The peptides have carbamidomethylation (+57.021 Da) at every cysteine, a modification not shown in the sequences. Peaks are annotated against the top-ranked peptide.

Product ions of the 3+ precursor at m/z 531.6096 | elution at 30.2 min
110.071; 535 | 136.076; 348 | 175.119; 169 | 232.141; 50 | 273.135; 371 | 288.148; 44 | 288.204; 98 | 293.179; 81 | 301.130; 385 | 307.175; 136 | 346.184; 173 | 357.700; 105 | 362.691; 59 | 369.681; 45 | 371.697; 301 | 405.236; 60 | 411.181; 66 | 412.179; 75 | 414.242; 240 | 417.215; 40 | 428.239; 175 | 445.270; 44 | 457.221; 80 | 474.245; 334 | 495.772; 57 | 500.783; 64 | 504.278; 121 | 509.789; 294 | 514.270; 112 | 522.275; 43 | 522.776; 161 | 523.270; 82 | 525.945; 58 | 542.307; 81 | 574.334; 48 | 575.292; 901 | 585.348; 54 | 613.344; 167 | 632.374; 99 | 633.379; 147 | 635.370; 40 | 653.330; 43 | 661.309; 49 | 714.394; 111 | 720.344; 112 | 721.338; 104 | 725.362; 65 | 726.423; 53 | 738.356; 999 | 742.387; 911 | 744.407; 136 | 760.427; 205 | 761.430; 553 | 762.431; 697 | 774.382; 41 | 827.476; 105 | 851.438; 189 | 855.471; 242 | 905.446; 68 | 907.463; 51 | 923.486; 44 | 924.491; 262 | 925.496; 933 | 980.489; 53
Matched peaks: 136.076: imm Y, 175.119: y1, 232.141: y2, 288.148: y5^2, 307.175: b6^2, 346.184: y3, 362.691: b7-18^2, 369.681: y6^2, 371.697: b7^2, 417.215: y7-18^2, 428.239: b8^2, 457.221: y4-17, 474.245: y4, 542.307: b5, 575.292: y5, 585.348: a6, 613.344: b6, 714.394: a7, 720.344: y6-18, 725.362: b7-17, 738.356: y6, 742.387: b7, 827.476: a8, 851.438: y7, 855.471: b8, 980.489: y8
Sequence: KRGEAAEIYTQNGR (99%)
Chemical formula: C66H109N23O23
Monoisotopic mass: 1591.8067 Da
Error: +0.2 ppm
Explained intensity: 47%
From protein: Conserved protein (Rv3688c, I6X831)
Location: 62-75
Species: Mycobacterium tuberculosis
Precursor neutral mass: 1591.807 Da
Order not shown by the fragments: K1-A5

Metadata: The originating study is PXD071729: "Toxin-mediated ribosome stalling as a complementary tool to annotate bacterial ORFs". Origin (species): Mycobacterium tuberculosis H37Rv. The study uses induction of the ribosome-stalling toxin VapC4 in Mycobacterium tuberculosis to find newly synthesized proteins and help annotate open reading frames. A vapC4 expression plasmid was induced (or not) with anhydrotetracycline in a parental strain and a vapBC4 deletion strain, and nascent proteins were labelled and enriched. Digestion of the proteins employed trypsin. The mass spectrometer used for acquisition was Orbitrap Eclipse.